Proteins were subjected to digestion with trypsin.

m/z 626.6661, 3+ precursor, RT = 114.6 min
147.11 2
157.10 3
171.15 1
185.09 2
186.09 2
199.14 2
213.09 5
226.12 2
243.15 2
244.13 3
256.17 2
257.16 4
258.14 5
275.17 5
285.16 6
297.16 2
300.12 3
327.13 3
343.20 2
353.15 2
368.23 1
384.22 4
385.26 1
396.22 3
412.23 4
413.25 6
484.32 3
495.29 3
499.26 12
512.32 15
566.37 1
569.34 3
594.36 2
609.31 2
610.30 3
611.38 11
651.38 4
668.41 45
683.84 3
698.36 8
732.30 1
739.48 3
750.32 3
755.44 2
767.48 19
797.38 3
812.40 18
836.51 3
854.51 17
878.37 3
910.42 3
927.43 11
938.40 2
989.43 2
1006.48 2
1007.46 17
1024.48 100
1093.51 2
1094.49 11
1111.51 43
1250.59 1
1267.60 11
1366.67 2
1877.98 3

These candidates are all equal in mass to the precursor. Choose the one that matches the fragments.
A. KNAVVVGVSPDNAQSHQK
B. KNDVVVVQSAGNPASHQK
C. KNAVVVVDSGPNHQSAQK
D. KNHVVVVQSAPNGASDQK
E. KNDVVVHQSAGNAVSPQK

Candidate A. Number of matched b and y ions: 19 for A, 5 for B, 11 for C, 3 for D and 3 for E.

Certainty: almost certain
Assignments: y9 at 1024.48, b7 at 668.41, y10 at 1111.51, b8 at 767.48, y7 at 812.40, b9 at 854.51, y9-NH3 at 1007.46, b5 at 512.32, y4 at 499.26, y10-NH3 at 1094.49, b6 at 611.38, y8 at 927.43, y12 at 1267.60, y6 at 698.36, int. NAV at 285.16, b4 at 413.25, y2-NH3 at 258.14, y2 at 275.17, int. PD at 213.09, y2-H2O at 257.16, y3 at 412.23, b7-NH3 at 651.38, int. NAVV at 384.22, int. PDN at 327.13, int. VG at 157.10, b4-NH3 at 396.22, b5-NH3 at 495.29, a5 at 484.32, int. GVS at 244.13, a8 at 739.48, b9-H2O at 836.51, y5-NH3 at 610.30, int. SPD at 300.12, prec at 1877.98, y13²⁺ at 683.84, int. VVG at 256.17, b2-NH3 at 226.12, b2 at 243.15, y1 at 147.11, int. NA at 186.09, y5-H2O at 609.31, int. VV at 199.14, int. SP at 185.09, y13 at 1366.67, b3-NH3 at 297.16, int. VGVS at 343.20, int. QSH at 353.15, b6-NH3 at 594.36, y10-H2O at 1093.51, a4 at 385.26, int. VV-CO at 171.15